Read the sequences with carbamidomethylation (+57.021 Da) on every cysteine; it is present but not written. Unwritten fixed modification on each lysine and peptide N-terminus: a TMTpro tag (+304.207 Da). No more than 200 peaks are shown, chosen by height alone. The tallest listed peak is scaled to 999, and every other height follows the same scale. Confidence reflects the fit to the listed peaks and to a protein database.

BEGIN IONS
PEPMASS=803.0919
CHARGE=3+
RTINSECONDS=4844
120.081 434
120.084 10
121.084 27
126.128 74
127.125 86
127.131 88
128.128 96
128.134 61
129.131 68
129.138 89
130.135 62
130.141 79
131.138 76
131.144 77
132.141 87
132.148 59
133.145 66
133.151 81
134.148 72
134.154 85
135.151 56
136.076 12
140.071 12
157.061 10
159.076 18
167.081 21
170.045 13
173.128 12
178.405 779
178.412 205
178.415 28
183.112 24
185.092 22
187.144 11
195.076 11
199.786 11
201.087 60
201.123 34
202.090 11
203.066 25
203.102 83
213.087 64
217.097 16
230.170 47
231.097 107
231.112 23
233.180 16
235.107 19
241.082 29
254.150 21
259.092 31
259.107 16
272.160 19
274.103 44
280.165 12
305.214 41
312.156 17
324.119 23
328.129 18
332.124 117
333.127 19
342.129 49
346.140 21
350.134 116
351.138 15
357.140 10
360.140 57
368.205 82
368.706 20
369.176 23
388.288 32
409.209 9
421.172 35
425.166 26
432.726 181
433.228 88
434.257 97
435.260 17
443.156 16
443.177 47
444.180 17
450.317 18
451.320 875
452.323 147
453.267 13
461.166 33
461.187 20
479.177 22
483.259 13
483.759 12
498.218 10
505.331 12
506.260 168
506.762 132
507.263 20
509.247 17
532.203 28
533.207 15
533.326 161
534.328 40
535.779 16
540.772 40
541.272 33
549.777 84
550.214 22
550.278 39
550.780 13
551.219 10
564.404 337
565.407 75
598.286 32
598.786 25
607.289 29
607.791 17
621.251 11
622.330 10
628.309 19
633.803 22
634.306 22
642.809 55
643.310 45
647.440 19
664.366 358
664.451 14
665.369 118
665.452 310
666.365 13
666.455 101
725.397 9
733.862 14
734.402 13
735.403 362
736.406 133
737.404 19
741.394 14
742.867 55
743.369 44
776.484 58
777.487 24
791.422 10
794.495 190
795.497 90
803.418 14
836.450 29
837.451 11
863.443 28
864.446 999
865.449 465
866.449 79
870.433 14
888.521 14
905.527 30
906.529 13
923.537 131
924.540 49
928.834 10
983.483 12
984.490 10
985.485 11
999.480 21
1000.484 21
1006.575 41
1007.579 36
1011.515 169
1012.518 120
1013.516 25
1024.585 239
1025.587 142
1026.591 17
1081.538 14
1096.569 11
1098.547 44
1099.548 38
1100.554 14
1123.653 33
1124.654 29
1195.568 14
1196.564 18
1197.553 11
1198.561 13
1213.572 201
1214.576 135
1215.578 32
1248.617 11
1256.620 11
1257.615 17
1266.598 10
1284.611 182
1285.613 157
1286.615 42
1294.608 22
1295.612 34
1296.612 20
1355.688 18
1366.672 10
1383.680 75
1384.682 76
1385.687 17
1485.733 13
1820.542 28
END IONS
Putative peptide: EVMAEFSDAVTEETLK (very high)
Chemical formula: C93[13C]14H173N19[15N]4O36S
Theoretical neutral mass: 2406.2485 Da
Intensity explained: 75%
Bond coverage: 15 of 15
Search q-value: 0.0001
Source protein: Prolyl 3-hydroxylase OGFOD1 (OGFOD1, Q8N543)
Location: 21-36
Taxon: Homo sapiens
Measured neutral mass: 2406.254 Da
Assignments:
451.320  y1
564.404  y2
665.452  y3
794.495  y4
923.537  y5
1024.585  y6
1123.653  y7
434.257  b1
533.326  b2
664.366  b3
735.403  b4
864.446  b5
1011.515  b6
1098.547  b7
1213.572  b8
1284.611  b9
1383.680  b10
647.440  y3-H2O
776.484  y4-H2O
905.527  y5-H2O
453.267  y5-H2O^2
1006.575  y6-H2O
863.443  y13-H2O^2
1195.568  b8-H2O
1266.598  b9-H2O
505.331  a2
836.450  a5
1256.620  a9
1355.688  a10
173.128  internal-VT-CO
183.112  internal-VT-H2O
201.087  internal-AE
201.123  internal-VT
203.066  internal-SD
203.102  internal-TE-CO
213.087  internal-TE-H2O
217.097  internal-FS-H2O
231.097  internal-TE
235.107  internal-FS
241.082  internal-EE-H2O
254.150  internal-AVT-H2O
259.092  internal-EE
272.160  internal-AVT
274.103  internal-SDA
332.124  internal-FSD-H2O
342.129  internal-TEE-H2O
350.134  internal-FSD
360.140  internal-TEE
421.172  internal-FSDA
461.187  internal-TEET
479.177  internal-EFSD
120.081  imm. F
305.214  cleaved tag
126.128  reporter
127.125  reporter
127.131  reporter
128.128  reporter
128.134  reporter
129.131  reporter
129.138  reporter
130.135  reporter
130.141  reporter
131.138  reporter
131.144  reporter
132.141  reporter
132.148  reporter
133.145  reporter
133.151  reporter
134.148  reporter
134.154  reporter
135.151  reporter
121.084  imm. F iso1
202.090  internal-AE iso1
333.127  internal-FSD-H2O iso1
351.138  internal-FSD iso1
435.260  b1 iso1
452.323  y1 iso1
534.328  b2 iso1
565.407  y2 iso1
665.369  b3 iso1
666.455  y3 iso1
736.406  b4 iso1
737.404  b4 iso2
777.487  y4-H2O iso1
795.497  y4 iso1
837.451  a5 iso1
865.449  b5 iso1
866.449  b5 iso2
906.529  y5-H2O iso1
924.540  y5 iso1
1007.579  y6-H2O iso1
1012.518  b6 iso1
1013.516  b6 iso2
1025.587  y6 iso1
1026.591  y6 iso2
1099.548  b7 iso1
1100.554  b7 iso2
1124.654  y7 iso1
1196.564  b8-H2O iso1
1214.576  b8 iso1
1215.578  b8 iso2
1257.615  a9 iso1
1285.613  b9 iso1
1286.615  b9 iso2
1384.682  b10 iso1
1385.687  b10 iso2

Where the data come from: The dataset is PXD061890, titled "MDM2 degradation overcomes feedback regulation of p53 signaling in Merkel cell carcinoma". Sample organism: Homo sapiens. Proteins were digested with trypsin. Spectra from Orbitrap Fusion Lumos, fragmentation method HCD.